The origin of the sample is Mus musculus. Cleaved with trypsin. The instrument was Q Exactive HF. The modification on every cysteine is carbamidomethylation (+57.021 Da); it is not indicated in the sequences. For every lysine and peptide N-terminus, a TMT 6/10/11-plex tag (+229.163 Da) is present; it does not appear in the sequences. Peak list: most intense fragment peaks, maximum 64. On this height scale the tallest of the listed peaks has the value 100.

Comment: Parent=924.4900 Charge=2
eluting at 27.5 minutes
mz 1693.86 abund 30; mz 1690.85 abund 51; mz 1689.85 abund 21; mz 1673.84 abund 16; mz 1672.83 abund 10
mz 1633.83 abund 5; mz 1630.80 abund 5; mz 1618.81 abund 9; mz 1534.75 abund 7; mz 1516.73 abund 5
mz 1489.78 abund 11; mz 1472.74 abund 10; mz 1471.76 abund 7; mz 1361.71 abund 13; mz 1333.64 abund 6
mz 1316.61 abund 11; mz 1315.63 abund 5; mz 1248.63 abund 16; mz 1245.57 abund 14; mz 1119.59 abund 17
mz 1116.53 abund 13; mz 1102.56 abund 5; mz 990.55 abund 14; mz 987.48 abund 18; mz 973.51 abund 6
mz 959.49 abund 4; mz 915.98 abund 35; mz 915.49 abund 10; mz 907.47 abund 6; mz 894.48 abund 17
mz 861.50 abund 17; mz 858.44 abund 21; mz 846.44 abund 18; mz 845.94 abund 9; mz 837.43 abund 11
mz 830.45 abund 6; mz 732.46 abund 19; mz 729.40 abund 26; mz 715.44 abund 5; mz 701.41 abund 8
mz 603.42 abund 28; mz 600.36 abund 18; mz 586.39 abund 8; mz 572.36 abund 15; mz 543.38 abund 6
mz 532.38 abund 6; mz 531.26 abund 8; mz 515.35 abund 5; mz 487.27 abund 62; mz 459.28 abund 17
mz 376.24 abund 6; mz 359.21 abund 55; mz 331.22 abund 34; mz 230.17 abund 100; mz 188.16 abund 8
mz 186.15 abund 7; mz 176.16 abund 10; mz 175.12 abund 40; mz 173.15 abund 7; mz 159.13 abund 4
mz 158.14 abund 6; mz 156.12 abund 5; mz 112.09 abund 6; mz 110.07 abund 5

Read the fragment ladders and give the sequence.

The neutral mass calculated from the precursor m/z 924.4900 and charge 2+ is 1846.965 Da.

Start at 19.018 (water plus a proton) and follow the y series from the C-terminus:
y1 175.12: +156.10 = R
y2 532.38: +357.26 = K(+229.16)
y3 603.42: +71.04 = A
y4 732.46: +129.04 = E
y5 861.50: +129.04 = E
y6 990.55: +129.05 = E
y7 1119.59: +129.04 = E
y8 1248.63: +129.04 = E
y9 1361.71: +113.08 = L/I
y10 1489.78: +128.07 = Q
Last y ion to MH+: 358.19 = E with the terminal +229.16

Stepping through the b ions from the N-terminus, beginning from a proton (1.007):
b1 359.21: +358.20 = E with the terminal +229.16
b2 487.27: +128.06 = Q
b3 600.36: +113.09 = L/I
b4 729.40: +129.04 = E
b5 858.44: +129.04 = E
b6 987.48: +129.04 = E
b7 1116.53: +129.05 = E
b8 1245.57: +129.04 = E
b9 1316.61: +71.04 = A
Remainder from the last b ion to MH+ minus water: 513.35 = a gap, perhaps K(+229.16) + R

matched_peptide = EQLEEEEEAKR; calculated_mass = 1846.968 Da. Caveat: nothing in these steps tells L from I.

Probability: 0.90
Fragment assignments:
ion	m/z
y1 +R	175.12
y2 +K	532.38
y3 +A	603.42
y4 +E	732.46
y5 +E	861.50
y6 +E	990.55
y7 +E	1119.59
y8 +E	1248.63
y9 +L	1361.71
y10 +Q	1489.78
b1 +E	359.21
b2 +Q	487.27
b3 +L	600.36
b4 +E	729.40
b5 +E	858.44
b6 +E	987.48
b7 +E	1116.53
b8 +E	1245.57
b9 +A	1316.61
b10^2 +K	837.43
y2-NH3	515.35
y3-NH3	586.39
y4-NH3	715.44
y6-NH3	973.51
y7-NH3	1102.56
y10-H2O	1471.76
y10-NH3	1472.74
a1	331.22
a2	459.28
a3	572.36
a4	701.41
a5	830.45
a6	959.49
parent-H2O^2	915.49
parent-NH3^2	915.98
immonium R-NH3	112.09
intact tag	230.17